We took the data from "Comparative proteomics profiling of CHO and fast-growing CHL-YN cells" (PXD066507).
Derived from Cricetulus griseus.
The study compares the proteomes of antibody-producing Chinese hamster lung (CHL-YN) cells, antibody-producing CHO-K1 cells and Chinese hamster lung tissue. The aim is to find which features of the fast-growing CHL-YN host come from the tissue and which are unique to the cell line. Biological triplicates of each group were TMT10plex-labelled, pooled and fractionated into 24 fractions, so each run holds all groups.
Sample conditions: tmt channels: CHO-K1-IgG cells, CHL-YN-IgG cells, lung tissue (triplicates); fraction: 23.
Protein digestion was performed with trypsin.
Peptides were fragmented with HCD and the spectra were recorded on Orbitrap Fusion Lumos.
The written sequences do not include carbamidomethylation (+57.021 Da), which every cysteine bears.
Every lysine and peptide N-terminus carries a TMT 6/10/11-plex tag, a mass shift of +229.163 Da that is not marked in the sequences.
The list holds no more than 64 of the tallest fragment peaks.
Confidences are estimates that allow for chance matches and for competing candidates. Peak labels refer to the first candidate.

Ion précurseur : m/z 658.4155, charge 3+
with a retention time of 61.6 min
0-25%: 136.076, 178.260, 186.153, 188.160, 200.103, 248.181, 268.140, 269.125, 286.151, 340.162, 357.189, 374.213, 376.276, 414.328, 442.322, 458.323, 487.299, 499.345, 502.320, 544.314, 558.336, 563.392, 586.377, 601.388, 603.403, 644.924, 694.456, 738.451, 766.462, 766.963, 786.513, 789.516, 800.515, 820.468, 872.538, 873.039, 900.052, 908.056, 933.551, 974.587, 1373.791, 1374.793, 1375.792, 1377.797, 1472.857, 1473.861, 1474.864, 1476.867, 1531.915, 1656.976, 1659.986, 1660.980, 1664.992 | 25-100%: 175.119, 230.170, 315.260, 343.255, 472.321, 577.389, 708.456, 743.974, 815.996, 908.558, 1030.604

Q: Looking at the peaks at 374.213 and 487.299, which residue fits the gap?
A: Gap 113.086: leucine or isoleucine (L/I), residue mass 113.084.

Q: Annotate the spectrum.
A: 136.076: Imm-Y | 175.119: y1 | 200.103: internal-AQ | 230.170: intact tag | 286.151: y2-NH3 | 315.260: a1 | 343.255: b1 | 357.189: y3-NH3 | 374.213: y3 | 414.328: a2 | 442.322: b2 | 472.321: b5²⁺ | 487.299: y4 | 499.345: b3 | 502.320: internal-GSK | 544.314: internal-PLYVA | 558.336: y5 | 577.389: b7²⁺ | 586.377: b4 | 601.388: internal-VGSK | 708.456: b9²⁺ | 743.974: b10²⁺ | 766.462: y12²⁺ | 766.963: y12²⁺ M+1 | 800.515: b11²⁺ | 815.996: y13²⁺ | 820.468: y7 | 933.551: y8 | 1030.604: y9 | 1531.915: y12

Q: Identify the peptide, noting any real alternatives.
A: {"IVGSKPLYVALAQR": "very high, 99%"}